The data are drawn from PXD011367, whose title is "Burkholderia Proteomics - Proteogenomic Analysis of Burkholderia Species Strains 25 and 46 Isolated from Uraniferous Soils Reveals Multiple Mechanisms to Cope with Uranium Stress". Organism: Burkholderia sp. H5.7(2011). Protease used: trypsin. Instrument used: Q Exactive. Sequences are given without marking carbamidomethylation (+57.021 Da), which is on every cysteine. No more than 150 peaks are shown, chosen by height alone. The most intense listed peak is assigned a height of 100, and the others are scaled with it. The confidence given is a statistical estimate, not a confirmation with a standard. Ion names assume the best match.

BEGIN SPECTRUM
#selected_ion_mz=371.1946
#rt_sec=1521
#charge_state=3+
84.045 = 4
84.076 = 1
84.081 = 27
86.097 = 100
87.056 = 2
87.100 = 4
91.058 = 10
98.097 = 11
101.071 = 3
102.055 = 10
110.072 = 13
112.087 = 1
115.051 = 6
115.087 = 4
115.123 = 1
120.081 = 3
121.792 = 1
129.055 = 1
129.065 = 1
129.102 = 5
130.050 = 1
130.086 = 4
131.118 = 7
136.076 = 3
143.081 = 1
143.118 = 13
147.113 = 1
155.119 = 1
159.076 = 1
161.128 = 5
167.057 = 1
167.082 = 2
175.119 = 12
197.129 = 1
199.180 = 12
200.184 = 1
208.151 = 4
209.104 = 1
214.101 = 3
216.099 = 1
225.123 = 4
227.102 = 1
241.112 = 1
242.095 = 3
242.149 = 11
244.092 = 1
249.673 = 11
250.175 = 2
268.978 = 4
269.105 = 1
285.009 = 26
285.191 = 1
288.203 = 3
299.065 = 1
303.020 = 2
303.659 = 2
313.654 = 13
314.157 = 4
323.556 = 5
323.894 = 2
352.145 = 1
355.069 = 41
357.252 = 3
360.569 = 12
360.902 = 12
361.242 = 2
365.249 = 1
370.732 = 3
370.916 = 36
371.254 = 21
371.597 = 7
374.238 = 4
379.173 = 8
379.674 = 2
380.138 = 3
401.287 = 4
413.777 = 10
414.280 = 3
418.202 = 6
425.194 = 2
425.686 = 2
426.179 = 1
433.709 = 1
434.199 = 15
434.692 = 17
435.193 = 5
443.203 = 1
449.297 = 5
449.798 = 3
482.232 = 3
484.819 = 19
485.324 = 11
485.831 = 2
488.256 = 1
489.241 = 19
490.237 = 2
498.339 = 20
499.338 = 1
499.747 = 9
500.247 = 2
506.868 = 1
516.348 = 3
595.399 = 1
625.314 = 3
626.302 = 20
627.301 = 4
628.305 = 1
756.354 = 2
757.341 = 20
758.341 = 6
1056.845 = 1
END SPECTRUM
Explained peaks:
* 175.119 = y1
* 418.202 = y3
* 489.241 = y4
* 626.302 = y5
* 313.654 = y5(2+)
* 757.341 = y6
* 379.173 = y6(2+)
* 443.203 = y7(2+)
* 499.747 = y8(2+)
* 434.199 = y7-H2O(2+)
* 434.692 = y7-NH3(2+)
* 303.659 = b5-NH3(2+)
* 199.180 = a2
* 209.104 = internal HA
* 216.099 = internal NE-CO
* 241.112 = internal MH-CO
* 242.149 = internal LQ
* 244.092 = internal NE
* 269.105 = internal MH
* 84.045 = immonium E-H2O
* 86.097 = immonium L/I
* 87.056 = immonium N
* 101.071 = immonium Q
* 102.055 = immonium E
* 110.072 = immonium H
* 112.087 = immonium R-NH3
* 87.100 = immonium L/I iso1
* 200.184 = a2 iso1
* 314.157 = y5(2+) iso1
* 379.674 = y6(2+) iso1
* 435.193 = y7-NH3(2+) iso1
* 500.247 = y8(2+) iso1
* 627.301 = y5 iso1
* 628.305 = y5 iso2
* 758.341 = y6 iso1
Plausible peptides:
1) ILQMHANER (confidence 99%)
Molecular formula: C46H78N16O14S
Theoretical neutral mass: 1110.5604 Da
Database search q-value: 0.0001
Observed mass: 1110.562 Da